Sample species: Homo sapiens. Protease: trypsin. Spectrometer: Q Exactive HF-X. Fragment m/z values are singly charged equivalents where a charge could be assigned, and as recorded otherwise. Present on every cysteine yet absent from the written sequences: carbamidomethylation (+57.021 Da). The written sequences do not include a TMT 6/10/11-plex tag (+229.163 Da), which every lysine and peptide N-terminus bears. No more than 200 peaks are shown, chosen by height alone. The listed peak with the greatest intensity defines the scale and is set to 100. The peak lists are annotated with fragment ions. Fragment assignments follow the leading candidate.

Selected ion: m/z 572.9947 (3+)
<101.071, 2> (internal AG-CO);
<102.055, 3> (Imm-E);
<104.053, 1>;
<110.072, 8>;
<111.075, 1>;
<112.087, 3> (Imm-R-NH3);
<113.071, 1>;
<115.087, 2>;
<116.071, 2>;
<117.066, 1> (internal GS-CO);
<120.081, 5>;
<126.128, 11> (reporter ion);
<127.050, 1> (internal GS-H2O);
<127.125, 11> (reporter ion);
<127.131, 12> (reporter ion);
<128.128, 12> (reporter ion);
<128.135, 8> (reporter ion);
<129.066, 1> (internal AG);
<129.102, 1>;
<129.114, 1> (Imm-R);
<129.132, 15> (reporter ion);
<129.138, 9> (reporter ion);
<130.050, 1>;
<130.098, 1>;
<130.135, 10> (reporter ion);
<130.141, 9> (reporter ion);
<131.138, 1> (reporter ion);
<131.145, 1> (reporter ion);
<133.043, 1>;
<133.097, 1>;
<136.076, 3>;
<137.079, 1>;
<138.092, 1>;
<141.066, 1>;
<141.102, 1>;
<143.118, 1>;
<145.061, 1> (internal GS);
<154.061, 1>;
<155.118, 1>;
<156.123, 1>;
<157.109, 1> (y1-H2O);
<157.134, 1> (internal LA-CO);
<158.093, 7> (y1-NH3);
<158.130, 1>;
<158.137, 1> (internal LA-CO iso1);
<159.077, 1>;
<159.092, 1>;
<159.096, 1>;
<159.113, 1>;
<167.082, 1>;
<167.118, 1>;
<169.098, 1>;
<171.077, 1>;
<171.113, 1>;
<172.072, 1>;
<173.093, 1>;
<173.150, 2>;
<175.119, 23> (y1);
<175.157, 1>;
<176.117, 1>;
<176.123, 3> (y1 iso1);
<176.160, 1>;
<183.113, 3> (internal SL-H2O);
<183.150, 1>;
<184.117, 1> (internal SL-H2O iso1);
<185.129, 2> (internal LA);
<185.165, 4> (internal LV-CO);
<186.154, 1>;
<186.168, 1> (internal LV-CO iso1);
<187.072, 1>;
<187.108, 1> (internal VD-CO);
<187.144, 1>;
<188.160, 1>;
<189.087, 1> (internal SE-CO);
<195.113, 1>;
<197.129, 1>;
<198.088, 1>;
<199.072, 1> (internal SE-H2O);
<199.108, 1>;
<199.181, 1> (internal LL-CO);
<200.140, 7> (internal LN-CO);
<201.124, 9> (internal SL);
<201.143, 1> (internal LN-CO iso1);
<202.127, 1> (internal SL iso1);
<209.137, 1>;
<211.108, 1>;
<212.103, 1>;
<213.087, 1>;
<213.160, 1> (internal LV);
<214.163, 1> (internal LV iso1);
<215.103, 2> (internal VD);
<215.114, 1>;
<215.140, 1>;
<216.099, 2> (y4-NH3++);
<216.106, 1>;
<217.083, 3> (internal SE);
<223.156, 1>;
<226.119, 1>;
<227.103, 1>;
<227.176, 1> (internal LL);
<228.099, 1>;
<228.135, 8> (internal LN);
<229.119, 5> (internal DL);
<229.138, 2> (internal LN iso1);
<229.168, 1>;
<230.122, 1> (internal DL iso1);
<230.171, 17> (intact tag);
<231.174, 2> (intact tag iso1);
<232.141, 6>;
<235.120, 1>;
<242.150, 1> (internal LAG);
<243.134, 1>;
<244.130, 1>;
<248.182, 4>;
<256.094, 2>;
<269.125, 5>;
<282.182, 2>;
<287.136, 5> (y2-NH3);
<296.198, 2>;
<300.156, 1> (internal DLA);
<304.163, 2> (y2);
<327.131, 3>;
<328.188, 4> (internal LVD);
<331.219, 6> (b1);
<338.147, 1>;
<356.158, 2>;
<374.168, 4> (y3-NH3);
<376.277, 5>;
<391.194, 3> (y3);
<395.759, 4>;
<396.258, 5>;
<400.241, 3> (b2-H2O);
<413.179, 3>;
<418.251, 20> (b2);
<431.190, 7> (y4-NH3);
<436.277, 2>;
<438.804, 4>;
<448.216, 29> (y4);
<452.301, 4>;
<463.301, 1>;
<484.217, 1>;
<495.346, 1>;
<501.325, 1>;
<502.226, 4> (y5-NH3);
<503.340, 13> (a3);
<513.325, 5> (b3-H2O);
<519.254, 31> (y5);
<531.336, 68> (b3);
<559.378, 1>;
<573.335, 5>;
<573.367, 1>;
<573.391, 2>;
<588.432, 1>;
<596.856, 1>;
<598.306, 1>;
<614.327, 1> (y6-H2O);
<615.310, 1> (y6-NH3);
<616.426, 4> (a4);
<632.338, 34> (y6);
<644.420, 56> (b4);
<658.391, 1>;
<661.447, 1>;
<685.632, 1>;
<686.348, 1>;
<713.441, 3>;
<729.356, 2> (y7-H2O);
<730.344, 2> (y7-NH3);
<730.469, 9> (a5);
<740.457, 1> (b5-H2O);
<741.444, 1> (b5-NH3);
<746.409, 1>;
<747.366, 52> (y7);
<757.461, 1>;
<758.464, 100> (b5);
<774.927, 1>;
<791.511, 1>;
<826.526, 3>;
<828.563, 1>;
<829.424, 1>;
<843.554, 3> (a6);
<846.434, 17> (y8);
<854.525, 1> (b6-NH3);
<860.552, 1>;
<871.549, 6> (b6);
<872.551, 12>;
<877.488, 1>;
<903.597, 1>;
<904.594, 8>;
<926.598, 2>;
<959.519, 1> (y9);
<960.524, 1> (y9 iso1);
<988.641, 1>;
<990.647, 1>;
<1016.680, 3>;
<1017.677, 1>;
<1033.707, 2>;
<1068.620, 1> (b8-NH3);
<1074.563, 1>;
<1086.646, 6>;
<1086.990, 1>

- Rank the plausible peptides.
  TSLLNLVDLAGSER [high, 99%]

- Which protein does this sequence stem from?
  Kinesin-like protein KIF15 (KIF15, Q9NS87), residues 258 to 271.

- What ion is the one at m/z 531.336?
  Assignment for m/z 531.336: b3, i.e. the first 3 residues (TSL), charge 1+.

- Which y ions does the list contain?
  y1, y2, y3, y4, y5, y6, y7, y8 and y9.

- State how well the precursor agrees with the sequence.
  A theoretical m/z of 572.9946 puts the error at +0.1 ppm.